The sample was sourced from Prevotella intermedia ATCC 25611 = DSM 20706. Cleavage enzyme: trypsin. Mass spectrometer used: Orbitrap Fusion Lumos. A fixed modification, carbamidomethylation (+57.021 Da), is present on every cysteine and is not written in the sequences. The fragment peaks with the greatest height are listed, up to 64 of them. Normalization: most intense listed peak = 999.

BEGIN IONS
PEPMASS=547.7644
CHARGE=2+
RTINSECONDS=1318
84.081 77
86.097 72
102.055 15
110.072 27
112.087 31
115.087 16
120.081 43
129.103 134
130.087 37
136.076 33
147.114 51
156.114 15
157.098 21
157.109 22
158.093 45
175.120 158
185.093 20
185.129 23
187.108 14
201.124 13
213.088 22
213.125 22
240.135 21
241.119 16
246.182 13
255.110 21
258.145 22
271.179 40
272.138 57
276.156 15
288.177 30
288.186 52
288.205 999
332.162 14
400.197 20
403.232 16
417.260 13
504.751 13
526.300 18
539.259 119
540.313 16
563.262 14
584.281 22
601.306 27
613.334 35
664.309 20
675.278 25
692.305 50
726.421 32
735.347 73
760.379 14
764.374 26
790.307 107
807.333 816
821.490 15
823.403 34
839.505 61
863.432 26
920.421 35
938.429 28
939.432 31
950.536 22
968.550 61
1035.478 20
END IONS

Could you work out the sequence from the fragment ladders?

Precursor m/z = 547.7644, charge = 2+, neutral mass = 1093.514 Da.

y ladder from the C-terminus, baseline water + proton = 19.018:
y1 175.120: +156.102 = R
y2 288.205: +113.085 = L/I
y3 403.232: +115.027 = D
y(n) 823.403: +420.171 = unidentified residues
y(n) 938.429: +115.026 = D
Remainder from the last y ion to MH+: 156.09 = R

With a proton (1.007) as the starting point, the b ladder from the N-terminus reads:
b2 272.138: +271.131 = a gap, perhaps D + R
b3 400.197: +128.059 = Q
b4 563.262: +163.065 = Y
b5 692.305: +129.043 = E
b6 807.333: +115.028 = D
b7 920.421: +113.088 = L/I
(MH+ - H2O) less the final b ion: 156.09 = R

The spectrum is assigned to RDQYEDLR, calculated mass 1093.515 Da. The mass differences alone cannot distinguish L from I.

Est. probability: 99%
Fragment annotation:
immonium L/I: 86.097
immonium E: 102.055
immonium R-NH3: 112.087
immonium Y: 136.076
y(1)-H2O: 157.109
y(1)-NH3: 158.093
y(1): 175.120
b(2)-NH3: 255.110
y(2)-NH3: 271.179
b(2): 272.138
y(2): 288.205
b(3): 400.197
y(3): 403.232
prec-NH3++: 539.259
b(4): 563.262
a(5): 664.309
b(5)-NH3: 675.278
b(5): 692.305
b(6)-NH3: 790.307
b(6): 807.333
y(6): 823.403
b(7): 920.421
y(7): 938.429
y(7) 13C: 939.432